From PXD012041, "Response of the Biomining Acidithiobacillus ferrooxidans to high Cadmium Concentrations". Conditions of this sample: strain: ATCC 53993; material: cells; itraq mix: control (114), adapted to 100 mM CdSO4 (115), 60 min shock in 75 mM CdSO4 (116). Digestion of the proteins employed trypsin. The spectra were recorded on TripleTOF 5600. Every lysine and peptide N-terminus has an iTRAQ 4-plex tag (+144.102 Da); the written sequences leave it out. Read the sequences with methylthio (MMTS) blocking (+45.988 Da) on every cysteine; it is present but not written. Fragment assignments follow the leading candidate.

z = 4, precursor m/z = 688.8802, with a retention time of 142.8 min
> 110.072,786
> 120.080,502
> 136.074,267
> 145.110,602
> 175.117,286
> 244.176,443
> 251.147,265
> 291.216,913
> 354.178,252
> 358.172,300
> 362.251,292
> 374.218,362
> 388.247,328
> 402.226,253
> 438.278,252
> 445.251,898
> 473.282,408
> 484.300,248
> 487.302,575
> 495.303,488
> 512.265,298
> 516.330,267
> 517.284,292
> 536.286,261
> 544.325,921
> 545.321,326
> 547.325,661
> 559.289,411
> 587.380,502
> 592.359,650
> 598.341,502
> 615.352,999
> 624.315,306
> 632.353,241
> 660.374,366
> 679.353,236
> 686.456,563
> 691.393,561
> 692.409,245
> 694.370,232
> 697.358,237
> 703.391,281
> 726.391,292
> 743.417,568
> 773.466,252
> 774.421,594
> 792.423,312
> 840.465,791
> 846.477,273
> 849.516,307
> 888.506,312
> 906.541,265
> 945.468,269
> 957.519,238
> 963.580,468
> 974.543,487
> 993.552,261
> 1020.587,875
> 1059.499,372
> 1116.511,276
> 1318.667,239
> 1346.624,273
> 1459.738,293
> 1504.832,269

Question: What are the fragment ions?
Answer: 175.12 is y1 +R; 374.22 is y3 +AQ; 487.30 is y4 +L; 615.35 is y5 +Q; 743.42 is y6 +Q; 840.47 is y7 +P; 512.27 is y13^3+; 244.18 is b1 +V; 445.25 is b4 +SGG; 544.33 is b5 +V; 691.39 is b6 +F; 792.42 is b7 +T; 598.34 is y5-NH3; 726.39 is y6-NH3; 774.42 is b7-H2O; 974.54 is b9-H2O; 516.33 is a5; 354.18 is internal-PQQ; 110.07 is H immonium; 120.08 is F immonium; 145.11 is whole tag

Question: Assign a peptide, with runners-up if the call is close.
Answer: VSGGVFTLSILHLESNNPQQLAQR, 99%